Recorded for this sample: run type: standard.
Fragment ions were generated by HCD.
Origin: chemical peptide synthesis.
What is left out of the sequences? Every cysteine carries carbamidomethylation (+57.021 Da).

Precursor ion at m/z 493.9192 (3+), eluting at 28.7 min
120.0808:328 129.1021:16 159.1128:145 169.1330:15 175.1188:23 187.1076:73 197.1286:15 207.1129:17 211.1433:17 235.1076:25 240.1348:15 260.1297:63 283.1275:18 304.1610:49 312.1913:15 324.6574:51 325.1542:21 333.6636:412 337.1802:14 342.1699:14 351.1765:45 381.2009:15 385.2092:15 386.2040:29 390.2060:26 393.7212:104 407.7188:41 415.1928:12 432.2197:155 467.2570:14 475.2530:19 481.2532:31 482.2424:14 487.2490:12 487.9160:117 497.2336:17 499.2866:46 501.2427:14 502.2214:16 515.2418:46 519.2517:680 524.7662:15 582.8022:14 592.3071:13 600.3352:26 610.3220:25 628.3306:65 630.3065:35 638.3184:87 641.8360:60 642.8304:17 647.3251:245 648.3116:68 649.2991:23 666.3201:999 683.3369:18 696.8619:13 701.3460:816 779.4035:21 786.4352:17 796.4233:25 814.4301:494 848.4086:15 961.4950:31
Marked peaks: y1 at 175.1188; y2 at 304.1610; y3 at 432.2197; y4 at 519.2517; y4++ at 260.1297; y5 at 666.3201; y5++ at 333.6636; y6 at 779.4035; y6++ at 390.2060; y10++ at 582.8022; y11++ at 647.3251; y12++ at 696.8619; b2 at 187.1076; b6 at 630.3065; b7 at 701.3460; b7++ at 351.1765; b8 at 814.4301; b8++ at 407.7188; b9 at 961.4950; b9++ at 481.2532; b10++ at 524.7662; y3-NH3 at 415.1928; y4-H2O at 501.2427; y4-NH3 at 502.2214; y5-H2O at 648.3116; y5-NH3 at 649.2991; y5-H2O++ at 324.6574; y5-NH3++ at 325.1542; y6-H2O++ at 381.2009; y11-H2O++ at 638.3184; b7-H2O at 683.3369; b7-H2O++ at 342.1699; b8-H2O at 796.4233; a2 at 159.1128; a8 at 786.4352; p-H2O+++ at 487.9160; FS-CO internal at 207.1129; FS internal at 235.1076; KADA internal at 386.2040; imm. F at 120.0808
Leading candidate: SVEKADAIFSQER
P(correct): 99%
Other contenders: none found
Modified residues: none; Theoretical neutral mass: 1478.7365 Da; Bonds covered: 10 of 12